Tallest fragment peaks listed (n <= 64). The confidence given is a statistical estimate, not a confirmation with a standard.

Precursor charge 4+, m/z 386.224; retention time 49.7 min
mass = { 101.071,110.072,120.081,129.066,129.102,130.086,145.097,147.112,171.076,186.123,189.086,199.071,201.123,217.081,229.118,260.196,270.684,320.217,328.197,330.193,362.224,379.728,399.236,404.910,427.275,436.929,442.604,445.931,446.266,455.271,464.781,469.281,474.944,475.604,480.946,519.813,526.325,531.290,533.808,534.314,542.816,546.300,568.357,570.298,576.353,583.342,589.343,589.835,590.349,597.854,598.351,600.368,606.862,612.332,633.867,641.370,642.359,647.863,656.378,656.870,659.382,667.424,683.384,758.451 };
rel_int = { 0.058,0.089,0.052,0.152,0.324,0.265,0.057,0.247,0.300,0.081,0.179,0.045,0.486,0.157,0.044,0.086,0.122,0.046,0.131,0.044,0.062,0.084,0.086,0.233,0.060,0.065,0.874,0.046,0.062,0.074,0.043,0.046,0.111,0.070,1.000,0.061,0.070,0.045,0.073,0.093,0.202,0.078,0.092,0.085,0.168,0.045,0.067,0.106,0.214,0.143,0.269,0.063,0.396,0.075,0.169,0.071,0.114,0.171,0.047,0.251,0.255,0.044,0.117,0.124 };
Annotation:
- Q immonium, 101.071
- y1-H2O, 129.102
- y1-NH3, 130.086
- y1, 147.112
- a2, 189.086
- b2-H2O, 199.071
- int DI-CO, 201.123
- b2, 217.081
- int DI, 229.118
- y5(2+), 330.193
- y9(3+), 362.224
- y6(2+), 379.728
- y10(3+), 404.910
- y11(3+), 442.604
- int IQRG, 455.271
- y8(2+), 464.781
- y12(3+), 480.946
- y9-NH3(2+), 534.314
- y4, 546.300
- y10-H2O(2+), 597.854
- y10-NH3(2+), 598.351
- y10(2+), 606.862
- b11(2+), 633.867
- y5-H2O, 641.370
- y5-NH3, 642.359
- y5, 659.382
- y6, 758.451
Candidate: TDIQRGLVLRNEK
Probability correct: 99%
Modifications: none | Theoretical neutral mass: 1540.8685 Da | Backbone bonds with an ion: 10 of 12 | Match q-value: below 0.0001 | Protein: ATP-dependent 6-phosphofructokinase, liver type (PFKL, P17858) | Location: 617-629 | Precursor neutral mass: 1540.867 Da

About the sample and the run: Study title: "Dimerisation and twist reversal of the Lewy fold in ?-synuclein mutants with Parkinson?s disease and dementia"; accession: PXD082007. The sample analysed here came from Homo sapiens. Sample details: material: brain; extract: sarkosyl-insoluble fraction; clinical group: Parkinson's disease; method: label-free LC-MS/MS, Q Exactive Plus. The sample was digested using trypsin. Fragmentation | HCD.